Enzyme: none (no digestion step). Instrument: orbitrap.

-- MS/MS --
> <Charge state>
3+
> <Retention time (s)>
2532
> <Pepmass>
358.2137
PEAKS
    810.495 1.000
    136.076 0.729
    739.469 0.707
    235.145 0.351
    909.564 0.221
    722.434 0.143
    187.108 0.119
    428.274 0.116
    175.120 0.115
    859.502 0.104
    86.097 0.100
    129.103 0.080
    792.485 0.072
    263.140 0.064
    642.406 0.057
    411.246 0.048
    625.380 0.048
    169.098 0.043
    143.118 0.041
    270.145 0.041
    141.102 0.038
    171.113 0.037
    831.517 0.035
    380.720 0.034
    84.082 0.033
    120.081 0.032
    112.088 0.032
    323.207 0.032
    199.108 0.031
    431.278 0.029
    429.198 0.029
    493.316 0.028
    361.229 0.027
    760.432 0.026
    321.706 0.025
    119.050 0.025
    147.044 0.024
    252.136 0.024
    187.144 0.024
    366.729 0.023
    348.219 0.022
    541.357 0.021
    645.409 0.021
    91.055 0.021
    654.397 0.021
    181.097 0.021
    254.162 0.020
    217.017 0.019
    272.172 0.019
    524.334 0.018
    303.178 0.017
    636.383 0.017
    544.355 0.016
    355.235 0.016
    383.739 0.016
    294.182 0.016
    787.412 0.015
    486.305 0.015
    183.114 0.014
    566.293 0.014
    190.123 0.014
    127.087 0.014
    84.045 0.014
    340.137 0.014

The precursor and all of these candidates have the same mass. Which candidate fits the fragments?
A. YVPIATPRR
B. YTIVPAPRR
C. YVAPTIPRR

Answer: C

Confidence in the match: confident, 99%
Identified fragments: y1+ at 175.120 | y3+ at 428.274 | y4+ at 541.357 | y5+ at 642.406 | y5++ at 321.706 | y6+ at 739.469 | y7+ at 810.495 | y8+ at 909.564 | b2+ at 263.140 | y3-NH3+ at 411.246 | y4-NH3+ at 524.334 | y5-NH3+ at 625.380 | y6-NH3+ at 722.434 | y6-H2O++ at 361.229 | y7-H2O+ at 792.485 | a2+ at 235.145 | int(AP-CO) at 141.102 | int(VA-CO) at 143.118 | int(AP) at 169.098 | int(VA) at 171.113 | int(PT-H2O) at 181.097 | int(PT) at 199.108 | int(APT-H2O) at 252.136 | int(PR) at 254.162 | int(APT) at 270.145 | imm(L/I) at 86.097 | imm(R-NH3) at 112.088 | imm(Y) at 136.076